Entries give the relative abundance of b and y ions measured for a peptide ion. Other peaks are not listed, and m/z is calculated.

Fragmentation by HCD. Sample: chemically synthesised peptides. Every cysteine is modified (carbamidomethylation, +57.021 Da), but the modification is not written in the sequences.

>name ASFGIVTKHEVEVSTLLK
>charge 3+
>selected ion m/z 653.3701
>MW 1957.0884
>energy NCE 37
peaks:
147.113 = 100% (y1)
159.076 = 24% (b2)
260.197 = 78% (y2)
363.166 = 26% (b4)
373.281 = 16% (y3)
474.329 = 17% (y4)
561.361 = 18% (y5)
577.824 = 63% (y10++)
692.396 = 14% (y12++)
741.930 = 45% (y13++)
789.472 = 39% (y7)
826.983 = 74% (y15++)
888.540 = 25% (y8)
1017.583 = 53% (y9)
1154.642 = 69% (y10)

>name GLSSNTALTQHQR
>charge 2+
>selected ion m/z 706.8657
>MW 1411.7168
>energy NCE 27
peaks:
171.113 = 18% (b2)
175.119 = 20% (y1)
258.145 = 11% (b3)
303.178 = 32% (y2)
440.236 = 34% (y3)
477.759 = 10% (y8++)
534.781 = 21% (y9++)
560.267 = 12% (b6)
568.295 = 26% (y4)
578.297 = 43% (y10++)
621.813 = 100% (y11++)
631.305 = 10% (b7)
669.343 = 86% (y5)
678.355 = 5% (y12++)
744.389 = 5% (b8)
782.427 = 78% (y6)
853.464 = 72% (y7)
954.512 = 51% (y8)
1068.554 = 23% (y9)
1110.554 = 12% (b11)
1155.587 = 17% (y10)
1238.612 = 11% (b12)
1242.619 = 18% (y11)

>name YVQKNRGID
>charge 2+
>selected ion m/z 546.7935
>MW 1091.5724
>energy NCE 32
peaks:
134.045 = 2% (y1)
263.139 = 21% (b2)
391.198 = 7% (b3)
415.728 = 23% (y7++)
423.733 = 5% (b7++)
460.251 = 4% (y4)
465.262 = 29% (y8++)
480.275 = 6% (b8++)
574.294 = 31% (y5)
702.389 = 52% (y6)
830.448 = 100% (y7)
929.516 = 11% (y8)

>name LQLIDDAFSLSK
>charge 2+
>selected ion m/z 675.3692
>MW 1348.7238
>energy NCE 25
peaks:
147.113 = 1% (y1)
234.145 = 5% (y2)
242.150 = 100% (b2)
347.229 = 2% (y3)
355.234 = 37% (b3)
434.261 = 6% (y4)
468.318 = 5% (b4)
498.256 = 1% (y9++)
554.798 = 2% (y10++)
581.329 = 3% (y5)
583.345 = 1% (b5)
618.827 = 5% (y11++)
652.366 = 4% (y6)
698.372 = 1% (b6)
767.393 = 6% (y7)
769.409 = 1% (b7)
882.420 = 29% (y8)
916.477 = 1% (b8)
995.504 = 31% (y9)
1003.509 = 1% (b9)
1108.589 = 61% (y10)
1116.594 = 1% (b10)
1203.626 = 1% (b11)
1236.647 = 1% (y11)

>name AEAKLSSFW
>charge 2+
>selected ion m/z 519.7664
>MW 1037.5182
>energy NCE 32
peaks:
201.087 = 35% (b2)
205.097 = 100% (y1)
272.124 = 5% (b3)
352.166 = 23% (y2)
400.219 = 4% (b4)
513.303 = 13% (b5)
526.230 = 1% (y4)
600.335 = 8% (b6)
639.314 = 2% (y5)
687.367 = 16% (b7)
767.409 = 8% (y6)
834.436 = 24% (b8)
838.446 = 40% (y7)
967.488 = 3% (y8)

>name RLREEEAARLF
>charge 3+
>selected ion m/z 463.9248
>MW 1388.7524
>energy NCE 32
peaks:
166.086 = 65% (y1)
213.650 = 24% (b3++)
270.192 = 15% (b2)
278.172 = 22% (b4++)
279.170 = 17% (y2)
289.176 = 5% (y5++)
342.693 = 36% (b5++)
407.214 = 41% (b6++)
435.271 = 17% (y3)
442.733 = 40% (b7++)
478.251 = 48% (b8++)
506.309 = 63% (y4)
556.302 = 4% (b9++)
560.791 = 14% (y9++)
577.346 = 100% (y5)
617.333 = 52% (y10++)
706.388 = 60% (y6)
835.431 = 24% (y7)
955.496 = 3% (b8)
964.473 = 13% (y8)

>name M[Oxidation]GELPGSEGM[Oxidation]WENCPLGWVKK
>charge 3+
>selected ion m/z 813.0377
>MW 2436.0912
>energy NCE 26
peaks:
147.113 = 5% (y1)
205.064 = 15% (b2)
275.208 = 4% (y2)
334.107 = 31% (b3)
374.276 = 2% (y3)
447.191 = 10% (b4)
617.377 = 2% (y5)
708.858 = 3% (y11++)
810.887 = 3% (y13++)
827.514 = 5% (y7)
947.435 = 8% (y16++)
995.961 = 100% (y17++)
1052.503 = 18% (y18++)
1101.587 = 3% (y9)
1117.024 = 2% (y19++)
1145.535 = 4% (y20++)
1230.630 = 2% (y10)

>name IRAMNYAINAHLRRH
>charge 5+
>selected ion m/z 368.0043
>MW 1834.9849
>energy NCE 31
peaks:
156.077 = 50% (y1)
270.192 = 21% (b2)
291.185 = 8% (y4++)
312.178 = 3% (y2)
339.534 = 3% (y8+++)
341.230 = 26% (b3)
359.715 = 5% (y5++)
395.233 = 21% (y6++)
452.255 = 100% (y7++)
472.270 = 23% (b4)
508.797 = 62% (y8++)
544.315 = 36% (y9++)
581.363 = 2% (y4)
586.313 = 27% (b5)
625.847 = 4% (y10++)

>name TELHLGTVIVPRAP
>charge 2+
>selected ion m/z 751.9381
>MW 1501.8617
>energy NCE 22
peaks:
116.071 = 31% (y1)
440.262 = 100% (y4)
481.241 = 34% (b4)
539.330 = 16% (y5)
580.351 = 42% (y11++)
594.325 = 74% (b5)
636.893 = 74% (y12++)
651.346 = 18% (b6)
652.414 = 39% (y6)
909.552 = 62% (y9)
964.546 = 23% (b9)
1022.636 = 26% (y10)
1063.615 = 68% (b10)

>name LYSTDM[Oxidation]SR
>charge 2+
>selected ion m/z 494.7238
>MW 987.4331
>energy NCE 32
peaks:
175.119 = 4% (y1)
262.151 = 2% (y2)
277.155 = 19% (b2)
364.187 = 2% (b3)
409.186 = 8% (y3)
438.182 = 2% (y7++)
524.213 = 7% (y4)
625.261 = 16% (y5)
712.293 = 100% (y6)
875.356 = 20% (y7)

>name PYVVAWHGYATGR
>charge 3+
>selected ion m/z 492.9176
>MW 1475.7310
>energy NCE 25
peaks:
175.119 = 4% (y1)
232.140 = 1% (y2)
261.123 = 37% (b2)
333.188 = 2% (y3)
360.192 = 11% (b3)
381.188 = 15% (y7++)
404.225 = 5% (y4)
427.221 = 13% (b7++)
455.732 = 7% (b8++)
459.260 = 3% (b4)
474.228 = 15% (y8++)
509.746 = 24% (y9++)
530.297 = 3% (b5)
537.264 = 2% (b9++)
559.281 = 48% (y10++)
567.289 = 11% (y5)
608.815 = 100% (y11++)
624.310 = 36% (y6)
690.346 = 52% (y12++)
761.369 = 8% (y7)
947.448 = 4% (y8)
1018.485 = 3% (y9)